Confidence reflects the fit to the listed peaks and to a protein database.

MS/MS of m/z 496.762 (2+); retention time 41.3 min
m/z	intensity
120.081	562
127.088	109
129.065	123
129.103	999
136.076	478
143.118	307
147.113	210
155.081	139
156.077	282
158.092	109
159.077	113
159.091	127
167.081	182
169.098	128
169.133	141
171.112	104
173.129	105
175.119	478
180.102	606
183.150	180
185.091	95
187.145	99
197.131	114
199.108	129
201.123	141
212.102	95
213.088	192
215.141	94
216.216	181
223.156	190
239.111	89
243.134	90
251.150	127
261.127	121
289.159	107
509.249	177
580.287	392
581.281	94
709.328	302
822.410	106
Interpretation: GLLEAGYNR - 99%
Formula: C43H69N13O14
Theoretical neutral mass: 991.5087 Da
Matched intensity: 30%
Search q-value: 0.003
Precursor neutral mass: 991.509 Da
Residues whose order the peaks leave open: G1-L2, G6-Y7
Ion assignments:
  136.076 immonium Y
  143.118 a2
  158.092 y1-NH3
  171.112 b2
  175.119 y1
  289.159 y2
  509.249 y4
  580.287 y5
  709.328 y6
  822.410 y7

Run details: Trypsin shaving of the conidial surface of four Aspergillus species (A. fumigatus, A. fischeri, A. oerlinghausenensis, A. lentulus) in resting and swollen (4 h germinated) conidia. The aim is to find surface proteins unique to A. fumigatus. Three biological replicates per species. Recorded for this sample: material: conidial surface peptides (trypsin shaving); medium: potato dextrose agar. Proteolytic enzyme: trypsin. The instrument was Q Exactive HF.